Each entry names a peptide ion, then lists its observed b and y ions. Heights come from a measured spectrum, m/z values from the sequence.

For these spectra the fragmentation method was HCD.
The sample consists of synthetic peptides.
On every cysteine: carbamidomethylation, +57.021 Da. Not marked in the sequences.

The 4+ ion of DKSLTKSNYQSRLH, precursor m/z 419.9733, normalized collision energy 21
156.077 11 y(1)
478.588 100 y(12)^3+
502.749 33 y(8)^2+
512.294 11 y(4)
617.320 11 y(10)^2+

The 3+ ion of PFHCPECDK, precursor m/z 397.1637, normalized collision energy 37
147.113 60 y(1)
191.597 25 b(3)^2+
245.128 4 b(2)
262.140 59 y(2)
271.613 9 b(4)^2+
320.139 2 b(5)^2+
324.637 14 y(5)^2+
382.187 68 b(3)
384.660 6 b(6)^2+
422.170 100 y(3)
542.218 19 b(4)
551.213 36 y(4)
648.266 70 y(5)
808.296 24 y(6)

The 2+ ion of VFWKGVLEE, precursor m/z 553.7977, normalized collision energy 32
148.060 63 y(1)
247.144 25 b(2)
277.103 8 y(2)
390.187 10 y(3)
433.223 8 b(3)
561.318 7 b(4)
618.340 18 b(5)
674.372 32 y(6)
717.408 29 b(6)
830.492 20 b(7)
860.451 100 y(7)
959.535 4 b(8)
1007.520 25 y(8)

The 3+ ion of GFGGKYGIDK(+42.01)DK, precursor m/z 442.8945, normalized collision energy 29
147.113 6 y(1)
205.097 16 b(2)
262.140 7 y(2)
432.245 16 y(3)
504.772 14 y(8)^2+
533.282 9 y(9)^2+
547.272 27 y(4)
561.793 100 y(10)^2+
635.327 1 y(11)^2+
660.356 7 y(5)
667.320 4 b(7)
717.378 54 y(6)
880.441 58 y(7)

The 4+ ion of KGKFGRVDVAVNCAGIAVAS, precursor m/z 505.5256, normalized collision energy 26
106.050 44 y(1)
177.087 33 y(2)
276.155 2 y(3)
347.193 2 y(4)
424.579 10 b(12)^3+
477.922 14 b(13)^3+
494.290 3 b(9)^2+
501.601 9 b(14)^3+
517.298 2 y(6)
520.609 25 b(15)^3+
529.809 29 b(10)^2+
558.303 15 b(16)^3+
579.343 33 b(11)^2+
581.982 25 b(17)^3+
588.335 1 y(7)
615.005 2 b(18)^3+
636.365 32 b(12)^2+
716.380 16 b(13)^2+
751.898 12 b(14)^2+
780.409 100 b(15)^2+
836.951 26 b(16)^2+
872.470 52 b(17)^2+
922.004 4 b(18)^2+

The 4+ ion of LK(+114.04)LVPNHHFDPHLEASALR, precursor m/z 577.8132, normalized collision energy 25
175.119 1 y(1)
356.229 4 b(2)
446.272 1 y(4)
448.751 7 y(8)^2+
469.313 2 b(3)
497.277 100 y(9)^2+
517.309 3 y(5)
527.301 2 b(8)^2+
568.382 7 b(4)
580.957 4 y(15)^3+
628.325 4 y(11)^2+
646.352 8 y(6)
651.674 4 y(17)^3+
658.349 67 b(10)^2+
696.855 3 y(12)^2+
706.875 2 b(11)^2+
732.387 2 y(18)^3+
759.436 11 y(7)
775.405 2 b(12)^2+
870.932 2 y(15)^2+

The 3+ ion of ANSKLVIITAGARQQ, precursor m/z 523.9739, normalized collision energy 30
147.076 9 y(1)
186.087 4 b(2)
273.119 1 b(3)
275.135 1 y(2)
280.151 2 y(5)^2+
315.670 6 y(6)^2+
363.729 2 b(7)^2+
366.193 7 y(7)^2+
401.214 2 b(4)
420.271 2 b(8)^2+
431.236 6 y(3)
470.795 7 b(9)^2+
502.273 13 y(4)
514.298 6 b(5)
528.812 12 y(10)^2+
559.295 100 y(5)
613.367 24 b(6)
630.332 51 y(6)
726.451 55 b(7)
731.379 57 y(7)
839.535 12 b(8)
844.464 6 y(8)
940.583 2 b(9)

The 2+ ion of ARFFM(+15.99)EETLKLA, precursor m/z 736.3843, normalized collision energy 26
203.139 8 y(2)
228.146 2 b(2)
331.234 15 y(3)
444.318 3 y(4)
464.205 2 b(7)^2+
514.729 7 b(8)^2+
545.366 3 y(5)
571.271 2 b(9)^2+
635.318 10 b(10)^2+
669.318 4 b(5)
691.860 100 b(11)^2+
700.866 3 y(11)^2+
798.360 4 b(6)
927.403 11 b(7)
1028.451 23 b(8)
1141.535 89 b(9)
1269.630 14 b(10)